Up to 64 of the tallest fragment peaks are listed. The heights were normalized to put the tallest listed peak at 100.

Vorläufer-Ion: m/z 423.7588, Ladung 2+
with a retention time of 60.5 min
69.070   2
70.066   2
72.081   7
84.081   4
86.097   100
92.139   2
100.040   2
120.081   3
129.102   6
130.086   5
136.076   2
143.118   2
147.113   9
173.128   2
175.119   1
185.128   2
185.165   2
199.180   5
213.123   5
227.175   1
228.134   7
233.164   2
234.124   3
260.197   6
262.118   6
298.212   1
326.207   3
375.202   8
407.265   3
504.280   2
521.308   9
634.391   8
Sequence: (ac)-GLINFIK
Confidence: high
Modifications: acetylation on the N-terminus; Calculated monoisotopic mass: 845.5011 Da; Precursor error: +2.3 ppm; Share of listed intensity explained: 90%; Bond coverage: 6 of 6; Protein match: Membrane protease subunit, stomatin/prohibitin family, contains C-terminal Zn-ribbon domain (Cthe_1756, A3DG98); Residues: 2-8; Order taken from the database: none
Peak labels: y1 = 147.113, y2 = 260.197, y3 = 407.265, y4 = 521.308, y5 = 634.391, b1 = 100.040, b2 = 213.123, b3 = 326.207, y1-H2O = 129.102, y1-NH3 = 130.086, y4-NH3 = 504.280, a2 = 185.128, a3 = 298.212, internal-LI-CO = 199.180, internal-LI = 227.175, internal-IN = 228.134, internal-NF-CO = 234.124, internal-NF = 262.118, internal-INF = 375.202, imm. K-NH3 = 84.081, imm. L/I = 86.097, imm. F = 120.081

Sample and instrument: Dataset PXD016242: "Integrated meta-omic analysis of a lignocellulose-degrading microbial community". The sample: organism: SEM1b microbial consortium (Ruminiclostridium thermocellum, Coprothermobacter proteolyticus, Methanothermobacter thermautotrophicus and others); material: cells from culture; medium: spruce cellulose medium; time: 23 h. Enzymatic digestion was performed using trypsin. Spectra were recorded on Q Exactive using HCD fragmentation.